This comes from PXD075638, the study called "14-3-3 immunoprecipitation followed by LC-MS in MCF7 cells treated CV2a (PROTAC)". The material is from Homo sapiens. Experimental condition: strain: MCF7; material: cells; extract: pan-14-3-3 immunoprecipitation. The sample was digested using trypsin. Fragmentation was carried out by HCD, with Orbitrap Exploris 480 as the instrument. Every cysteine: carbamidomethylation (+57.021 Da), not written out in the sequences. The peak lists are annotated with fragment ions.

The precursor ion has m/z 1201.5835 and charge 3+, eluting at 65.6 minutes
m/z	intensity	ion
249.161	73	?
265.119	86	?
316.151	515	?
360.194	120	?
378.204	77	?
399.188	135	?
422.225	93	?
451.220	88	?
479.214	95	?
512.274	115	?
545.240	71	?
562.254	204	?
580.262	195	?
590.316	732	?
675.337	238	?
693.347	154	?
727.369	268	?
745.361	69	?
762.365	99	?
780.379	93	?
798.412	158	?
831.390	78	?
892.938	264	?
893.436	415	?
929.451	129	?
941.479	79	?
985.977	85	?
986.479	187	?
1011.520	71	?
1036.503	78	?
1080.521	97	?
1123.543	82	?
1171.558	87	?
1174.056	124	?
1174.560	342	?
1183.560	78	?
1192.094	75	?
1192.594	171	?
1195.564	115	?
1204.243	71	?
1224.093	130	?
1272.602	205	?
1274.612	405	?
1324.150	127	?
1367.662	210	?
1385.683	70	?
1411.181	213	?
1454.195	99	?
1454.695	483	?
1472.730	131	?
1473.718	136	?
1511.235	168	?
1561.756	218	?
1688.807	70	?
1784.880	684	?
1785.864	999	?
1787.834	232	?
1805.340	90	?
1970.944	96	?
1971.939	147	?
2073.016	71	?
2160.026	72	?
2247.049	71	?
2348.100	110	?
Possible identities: no peptide assigned
Measured neutral mass: 3601.729 Da